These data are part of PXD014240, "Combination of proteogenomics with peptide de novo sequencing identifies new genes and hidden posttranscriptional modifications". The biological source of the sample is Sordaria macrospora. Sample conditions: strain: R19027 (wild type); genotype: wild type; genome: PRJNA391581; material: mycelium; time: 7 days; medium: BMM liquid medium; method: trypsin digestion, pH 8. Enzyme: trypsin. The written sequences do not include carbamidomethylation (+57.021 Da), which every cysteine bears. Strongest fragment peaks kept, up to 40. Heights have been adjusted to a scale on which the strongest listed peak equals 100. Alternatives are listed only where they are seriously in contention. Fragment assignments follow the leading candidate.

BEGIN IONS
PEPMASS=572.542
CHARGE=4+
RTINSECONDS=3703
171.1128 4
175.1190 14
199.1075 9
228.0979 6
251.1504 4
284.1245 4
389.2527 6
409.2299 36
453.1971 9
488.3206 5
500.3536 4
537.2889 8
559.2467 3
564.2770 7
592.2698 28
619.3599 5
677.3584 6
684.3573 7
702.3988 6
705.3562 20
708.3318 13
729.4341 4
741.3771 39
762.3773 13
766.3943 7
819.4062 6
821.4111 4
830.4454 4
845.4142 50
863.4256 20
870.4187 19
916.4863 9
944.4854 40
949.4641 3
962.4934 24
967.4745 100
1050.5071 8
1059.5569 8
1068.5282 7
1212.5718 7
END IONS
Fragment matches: 175.1190 y(1) +R; 409.2299 y(3) +PH; 537.2889 y(4) +Q; 684.3573 y(5) +F; 741.3771 y(6) +G; 870.4187 y(7) +E; 967.4745 y(8) +P; 1068.5282 y(9) +T; 1212.5718 y(11) +GS; 592.2698 b(5); 705.3562 b(6) +I; 762.3773 b(7) +G; 863.4256 b(8) +T; 962.4934 b(9) +V; 949.4641 y(8)-H2O; 1050.5071 y(9)-H2O; 845.4142 b(8)-H2O; 944.4854 b(9)-H2O; 564.2770 a(5); 677.3584 a(6); 171.1128 int. IG; 199.1075 int. TP; 284.1245 int. PEG; 559.2467 int. PEGFQ
Potential peptides:
* (pyro)-QTLEHIGTVIGSTPEGFQPHR (confidence 0.99)
Modified residues: cyclisation to pyroglutamate on the N-terminus; Formula: C101H155N29O32; Theoretical neutral mass: 2286.1393 Da; Intensity explained: 83%; Backbone bonds with an ion: 14 of 20; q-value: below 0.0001; Taxon: Sordaria macrospora
Looks chimeric with: HIEVGDGLQM(ox)MVITR (3+), giving 251.1504 b(2); 389.2527 y(3); 488.3206 y(4); 619.3599 y(5); 708.3318 b(7); 766.3943 y(6); 821.4111 b(8)